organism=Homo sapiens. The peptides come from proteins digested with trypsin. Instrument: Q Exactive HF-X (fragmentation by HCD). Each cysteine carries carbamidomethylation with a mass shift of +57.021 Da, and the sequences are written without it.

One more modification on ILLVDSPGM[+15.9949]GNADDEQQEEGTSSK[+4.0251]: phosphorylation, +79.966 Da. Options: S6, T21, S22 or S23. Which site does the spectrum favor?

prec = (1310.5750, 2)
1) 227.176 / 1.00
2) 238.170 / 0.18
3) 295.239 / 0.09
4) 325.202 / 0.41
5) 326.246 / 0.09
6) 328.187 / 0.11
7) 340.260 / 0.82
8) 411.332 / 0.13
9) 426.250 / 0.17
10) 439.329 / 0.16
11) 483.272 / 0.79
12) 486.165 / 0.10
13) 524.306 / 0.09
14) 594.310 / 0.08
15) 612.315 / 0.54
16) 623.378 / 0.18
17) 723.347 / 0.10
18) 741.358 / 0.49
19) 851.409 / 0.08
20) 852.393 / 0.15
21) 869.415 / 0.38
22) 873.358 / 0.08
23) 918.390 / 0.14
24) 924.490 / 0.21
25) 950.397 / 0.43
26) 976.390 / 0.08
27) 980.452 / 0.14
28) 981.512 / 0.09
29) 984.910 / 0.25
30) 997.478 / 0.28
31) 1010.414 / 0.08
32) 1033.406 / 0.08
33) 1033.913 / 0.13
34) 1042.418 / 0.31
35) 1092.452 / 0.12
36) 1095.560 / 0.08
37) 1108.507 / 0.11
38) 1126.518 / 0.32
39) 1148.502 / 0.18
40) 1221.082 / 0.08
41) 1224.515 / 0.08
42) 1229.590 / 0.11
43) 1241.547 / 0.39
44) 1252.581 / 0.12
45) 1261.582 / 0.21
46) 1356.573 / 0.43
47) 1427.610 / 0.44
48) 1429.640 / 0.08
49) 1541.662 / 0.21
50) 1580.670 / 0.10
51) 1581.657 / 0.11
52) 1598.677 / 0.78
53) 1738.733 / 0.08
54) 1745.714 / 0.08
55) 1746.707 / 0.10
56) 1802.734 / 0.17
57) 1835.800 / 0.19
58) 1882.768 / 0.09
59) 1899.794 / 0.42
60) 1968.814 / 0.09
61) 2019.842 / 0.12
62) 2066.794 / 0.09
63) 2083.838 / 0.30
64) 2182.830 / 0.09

S6 accounts for y5+ at 483.272, y6+ at 612.315 and y15+ at 1598.677, which T21 cannot do. S6, not S22, is consistent with y5+ at 483.272, y6+ at 612.315 and y15+ at 1598.677. For y5+ at 483.272, y6+ at 612.315 and y15+ at 1598.677, S6 gives a match and placement on S23 gives none. The peptide is ILLVDS[+79.9663]PGM[+15.9949]GNADDEQQEEGTSSK[+4.0251]; the site is S6.

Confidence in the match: 0.99
Ions assigned:
  238.17 y2+ +SK[+4.0251]
  325.20 y3+ +S
  426.25 y4+ +T
  483.27 y5+ +G
  612.32 y6+ +E
  741.36 y7+ +E
  869.42 y8+ +Q
  997.48 y9+ +Q
  1126.52 y10+ +E
  1241.55 y11+ +D
  1356.57 y12+ +D
  1427.61 y13+ +A
  1541.66 y14+ +N
  1598.68 y15+ +G
  1745.71 y16+ +M[+15.9949]
  873.36 y16++
  1802.73 y17+ +G
  1899.79 y18+ +P
  950.40 y18++
  2066.79 y19+ +S[+79.9663]
  227.18 b2+ +IL
  340.26 b3+ +L
  439.33 b4+ +V
  594.31 y6-H2O+
  723.35 y7-H2O+
  851.41 y8-H2O+
  852.39 y8-NH3+
  980.45 y9-NH3+
  1108.51 y10-H2O+
  1224.52 y11-NH3+
  1580.67 y15-H2O+
  1581.66 y15-NH3+
  1738.73 y17-CH4SO+
  1882.77 y18-NH3+
  1968.81 y19-H3PO4+
  984.91 y19-H3PO4++
  2083.84 y20-H3PO4+
  1042.42 y20-H3PO4++
  1148.50 y22-H3PO4++
  623.38 b6-H3PO4+
  924.49 b9-H3PO4+
  981.51 b10-H3PO4+
  1095.56 b11-H3PO4+
  411.33 a4+
  1261.58 precursor-H3PO4++
  326.25 int. LLV
  328.19 int. LVD
  1746.71 y16+ isotope